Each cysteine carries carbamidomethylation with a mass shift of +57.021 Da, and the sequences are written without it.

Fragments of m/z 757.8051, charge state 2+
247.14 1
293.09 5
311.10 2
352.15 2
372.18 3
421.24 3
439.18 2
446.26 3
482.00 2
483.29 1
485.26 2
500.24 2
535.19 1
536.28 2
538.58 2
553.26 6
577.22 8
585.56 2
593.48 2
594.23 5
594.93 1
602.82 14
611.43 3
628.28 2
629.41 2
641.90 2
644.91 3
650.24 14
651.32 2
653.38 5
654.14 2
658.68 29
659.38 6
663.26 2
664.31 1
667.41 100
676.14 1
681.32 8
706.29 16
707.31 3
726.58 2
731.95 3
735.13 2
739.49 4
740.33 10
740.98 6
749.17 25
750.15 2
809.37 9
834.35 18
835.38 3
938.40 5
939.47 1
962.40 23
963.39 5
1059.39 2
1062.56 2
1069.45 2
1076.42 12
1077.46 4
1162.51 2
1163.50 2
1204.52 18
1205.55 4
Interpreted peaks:
ion	m/z
y2	311.10
y3	439.18
y4	553.26
y5	681.32
y6	809.37
y7	938.40
b3	446.26
b4	577.22
b5	706.29
b6	834.35
b7	962.40
b8	1076.42
b9	1204.52
b9++	602.82
b10++	667.41
y2-H2O	293.09
y3-H2O	421.24
y4-NH3	536.28
b5 13C	707.31
b6 13C	835.38
y7 13C	939.47
b7 13C	963.39
b8 13C	1077.46
b9 13C	1205.55
Call: RCEMEQQNQEY (99%)
Elemental formula: C59H91N19O24S2 | Precursor mass error: +2.0 ppm | Order taken from the database: R1-E3

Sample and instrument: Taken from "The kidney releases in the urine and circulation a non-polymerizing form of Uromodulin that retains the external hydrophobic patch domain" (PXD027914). The sample was prepared from Homo sapiens. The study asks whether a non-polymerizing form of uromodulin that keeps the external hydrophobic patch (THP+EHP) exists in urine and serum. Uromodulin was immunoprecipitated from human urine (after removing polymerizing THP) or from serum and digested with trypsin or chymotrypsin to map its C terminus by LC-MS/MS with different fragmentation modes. The sample: method: Orbitrap Fusion Lumos, chymotrypsin digest, CID. The proteins were cleaved with chymotrypsin. Fragment ions were generated by CID. Fragment masses are of low resolution, good to about 0.5 m/z.